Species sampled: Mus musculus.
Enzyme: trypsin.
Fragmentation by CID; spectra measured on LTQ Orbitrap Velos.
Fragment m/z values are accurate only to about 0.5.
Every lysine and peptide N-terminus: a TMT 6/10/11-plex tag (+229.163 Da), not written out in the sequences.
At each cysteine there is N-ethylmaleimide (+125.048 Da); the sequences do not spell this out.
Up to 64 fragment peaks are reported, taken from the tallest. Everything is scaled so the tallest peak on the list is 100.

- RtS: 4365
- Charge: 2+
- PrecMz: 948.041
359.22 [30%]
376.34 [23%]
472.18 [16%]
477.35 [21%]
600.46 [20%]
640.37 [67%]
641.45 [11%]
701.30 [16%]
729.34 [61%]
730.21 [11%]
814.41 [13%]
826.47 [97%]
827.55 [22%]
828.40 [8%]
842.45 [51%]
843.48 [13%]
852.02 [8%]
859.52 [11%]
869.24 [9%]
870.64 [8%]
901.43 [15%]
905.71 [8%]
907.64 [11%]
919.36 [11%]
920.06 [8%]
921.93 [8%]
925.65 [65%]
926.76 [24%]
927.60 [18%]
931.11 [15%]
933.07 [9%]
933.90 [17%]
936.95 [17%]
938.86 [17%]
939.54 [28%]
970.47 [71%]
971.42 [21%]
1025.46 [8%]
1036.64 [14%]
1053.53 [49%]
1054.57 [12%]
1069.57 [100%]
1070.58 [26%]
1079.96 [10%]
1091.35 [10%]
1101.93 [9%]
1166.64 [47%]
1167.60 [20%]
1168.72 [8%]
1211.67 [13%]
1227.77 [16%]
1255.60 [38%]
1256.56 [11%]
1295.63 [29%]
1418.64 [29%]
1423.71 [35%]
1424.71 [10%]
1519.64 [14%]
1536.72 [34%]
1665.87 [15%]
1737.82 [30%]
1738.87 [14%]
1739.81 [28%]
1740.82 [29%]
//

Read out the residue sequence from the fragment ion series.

The precursor at m/z 948.041, charge 2+, has a neutral mass of 1894.067 Da.

From the C-terminus, the y series, with water plus one proton (19.018) as its origin:
y1 376.34: +357.32 = K(+229.16)
y2 477.35: +101.01 = T
y3 640.37: +163.02 = Y
y4 826.47: +186.10 = W
y5 925.65: +99.18 = V
y6 1053.53: +127.88 = Q
y7 1166.64: +113.11 = L/I
y8 1295.63: +128.99 = E
y9 1423.71: +128.08 = Q
y10 1536.72: +113.01 = L/I
Delta mass, final y ion to intact peptide (MH+): 358.35 = E with the terminal +229.16

b series read N-terminus first; origin at a proton (1.007):
b1 359.22: +358.21 = E with the terminal +229.16
b2 472.18: +112.96 = L/I
b3 600.46: +128.28 = Q
b4 729.34: +128.88 = E
b5 842.45: +113.11 = L/I
b6 970.47: +128.02 = Q
b7 1069.57: +99.10 = V
b8 1255.60: +186.03 = W
b9 1418.64: +163.04 = Y
b10 1519.64: +101.00 = T
The gap from the last b ion to the whole peptide (MH+, less water) is 357.42, which corresponds to K(+229.16)

We match the spectrum to EIQELQVWYTK, calculated mass 1894.061 Da. Caveat: nothing in these steps tells L from I.

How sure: high, 99%
Fragment annotation: 359.22 b1; 376.34 y1; 472.18 b2; 477.35 y2; 600.46 b3; 640.37 y3; 641.45 y3+i; 701.30 a4; 729.34 b4; 730.21 b4+i; 814.41 a5; 826.47 y4; 827.55 y4+i; 842.45 b5; 843.48 b5+i; 925.65 y5; 926.76 y5+i; 938.86 parent-18^2; 970.47 b6; 971.42 b6+i; 1053.53 y6; 1054.57 y6+i; 1069.57 b7; 1070.58 b7+i; 1166.64 y7; 1167.60 y7+i; 1255.60 b8; 1256.56 b8+i; 1295.63 y8; 1418.64 b9; 1423.71 y9; 1424.71 y9+i; 1519.64 b10; 1536.72 y10